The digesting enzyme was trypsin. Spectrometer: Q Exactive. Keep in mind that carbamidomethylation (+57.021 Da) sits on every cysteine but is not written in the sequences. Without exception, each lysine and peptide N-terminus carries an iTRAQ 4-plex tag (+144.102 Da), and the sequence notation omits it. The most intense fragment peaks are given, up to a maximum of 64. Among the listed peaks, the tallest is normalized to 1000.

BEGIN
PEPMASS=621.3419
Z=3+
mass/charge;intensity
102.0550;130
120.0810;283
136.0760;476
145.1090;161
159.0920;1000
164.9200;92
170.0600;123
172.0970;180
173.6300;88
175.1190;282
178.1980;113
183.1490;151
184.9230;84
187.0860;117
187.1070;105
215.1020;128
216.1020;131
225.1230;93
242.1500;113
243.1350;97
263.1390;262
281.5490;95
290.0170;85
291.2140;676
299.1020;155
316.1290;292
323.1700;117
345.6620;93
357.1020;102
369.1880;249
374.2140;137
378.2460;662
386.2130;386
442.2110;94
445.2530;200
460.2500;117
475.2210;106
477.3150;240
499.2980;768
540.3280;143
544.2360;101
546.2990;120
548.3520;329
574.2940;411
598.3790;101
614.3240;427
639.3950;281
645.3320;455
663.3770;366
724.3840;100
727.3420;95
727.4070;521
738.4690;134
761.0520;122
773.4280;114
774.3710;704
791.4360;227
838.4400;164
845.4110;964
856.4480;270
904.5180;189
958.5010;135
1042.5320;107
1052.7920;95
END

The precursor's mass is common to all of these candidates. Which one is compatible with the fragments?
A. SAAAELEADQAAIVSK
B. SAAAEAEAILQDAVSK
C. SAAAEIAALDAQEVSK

SAAAEAEAILQDAVSK, option B. Count of matched b and y ions: 6 for A, 14 for B and 6 for C.

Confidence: 99%
Ion assignments: 291.2140 y1, 378.2460 y2, 477.3150 y3, 548.3520 y4, 663.3770 y5, 791.4360 y6, 904.5180 y7, 374.2140 b3, 445.2530 b4, 574.2940 b5, 645.3320 b6, 774.3710 b7, 845.4110 b8, 958.5010 b9, 773.4280 y6-H2O, 546.2990 a5, 102.0550 Imm-E, 145.1090 cleaved tag